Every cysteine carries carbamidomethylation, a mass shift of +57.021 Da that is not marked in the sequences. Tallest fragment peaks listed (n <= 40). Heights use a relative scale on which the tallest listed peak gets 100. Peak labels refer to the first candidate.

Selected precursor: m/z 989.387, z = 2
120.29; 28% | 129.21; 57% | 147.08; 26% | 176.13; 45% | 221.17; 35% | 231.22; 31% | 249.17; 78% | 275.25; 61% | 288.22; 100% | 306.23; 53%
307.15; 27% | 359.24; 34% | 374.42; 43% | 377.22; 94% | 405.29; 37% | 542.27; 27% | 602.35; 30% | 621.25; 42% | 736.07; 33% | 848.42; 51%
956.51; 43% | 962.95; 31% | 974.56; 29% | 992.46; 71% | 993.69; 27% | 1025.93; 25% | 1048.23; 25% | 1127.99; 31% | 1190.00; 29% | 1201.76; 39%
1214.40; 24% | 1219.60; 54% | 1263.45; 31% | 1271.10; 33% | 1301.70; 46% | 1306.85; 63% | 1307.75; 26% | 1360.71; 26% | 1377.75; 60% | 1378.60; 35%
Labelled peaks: 147.08 [y1 +K], 275.25 [y3 +GA], 374.42 [y4 +V], 621.25 [y6 +CS], 249.17 [b2 +FT], 306.23 [b3 +G], 405.29 [b4 +V], 129.21 [y1-H2O], 848.42 [y9-H3PO4], 992.46 [y11-H3PO4], 231.22 [b2-H2O], 288.22 [b3-H2O], 602.35 [b7-H3PO4], 221.17 [a2]
Peptide matches:
* FTGVAS[Phospho]GSTGSTGS[Phospho]CSVGAK (25%)
* FTGVAS[Phospho]GSTGST[Phospho]GSCSVGAK (20%)
* FTGVAS[Phospho]GSTGSTGSCS[Phospho]VGAK (15%)
* FTGVASGST[Phospho]GSTGS[Phospho]CSVGAK (5%)
Too few site-determining ions to place the modification firmly.
Precursor neutral mass: 1976.759 Da

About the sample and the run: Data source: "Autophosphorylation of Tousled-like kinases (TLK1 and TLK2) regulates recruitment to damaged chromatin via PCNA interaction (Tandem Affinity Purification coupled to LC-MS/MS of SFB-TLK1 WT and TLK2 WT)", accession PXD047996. The sample was taken from Homo sapiens. Recorded for this sample: strain: HEK293T; material: cell lysate, soluble fraction; genotype: overexpression of SFB-tagged TLK1 wild type; treatment: bait SFB-TLK1; time: 24 hours after transfection; medium: DMEM with 10% fetal bovine serum; extract: tandem affinity purification (streptavidin, S-protein). The data come from Orbitrap Fusion. The fragment scans are low resolution (about ±0.5 m/z).